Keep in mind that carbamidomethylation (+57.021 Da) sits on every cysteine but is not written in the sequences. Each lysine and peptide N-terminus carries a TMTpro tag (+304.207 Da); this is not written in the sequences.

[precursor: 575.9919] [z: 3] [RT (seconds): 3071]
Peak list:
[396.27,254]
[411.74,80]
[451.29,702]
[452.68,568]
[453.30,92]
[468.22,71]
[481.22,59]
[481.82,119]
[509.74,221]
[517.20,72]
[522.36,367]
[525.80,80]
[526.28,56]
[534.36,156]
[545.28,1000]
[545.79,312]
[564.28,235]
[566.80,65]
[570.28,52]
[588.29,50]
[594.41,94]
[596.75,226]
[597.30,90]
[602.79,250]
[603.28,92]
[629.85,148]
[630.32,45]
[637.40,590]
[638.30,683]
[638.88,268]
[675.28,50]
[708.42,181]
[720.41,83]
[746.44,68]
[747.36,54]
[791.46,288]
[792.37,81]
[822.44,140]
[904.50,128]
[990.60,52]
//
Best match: GETGAALNADAK (prob. 0.99)
Modified residues: only the fixed ones
Formula: C61[13C]14H126N16[15N]4O25
Calculated monoisotopic mass: 1724.9554 Da
Explained intensity: 72%
Backbone bonds with an ion: 7 of 11
Precursor neutral mass: 1724.954 Da
Residues the ladder does not order: G1-A5
Assignments: b9^2+ (545.28) | y1 (451.29) | b11^2+ (638.30) | y3 (637.40) | b7^2+ (452.68) | y2 (522.36) | b6 (791.46) | b6^2+ (396.27) | b10^2+ (602.79) | a3 (564.28) | b8^2+ (509.74) | y4 (708.42) | y5 (822.44) | b7 (904.50) | b5 (720.41) | b6 isotope (792.37) | y5^2+ (411.74) | y6^2+ (468.22)

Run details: The sample originates from Streptomyces formicae. Experimental condition: material: whole-cell biomass; medium: SFM agar; time: 5 days growth. The digesting enzyme was trypsin. How were the spectra acquired? On Orbitrap Eclipse, using CID. Fragments were measured at unit resolution, so match them within 0.5 m/z.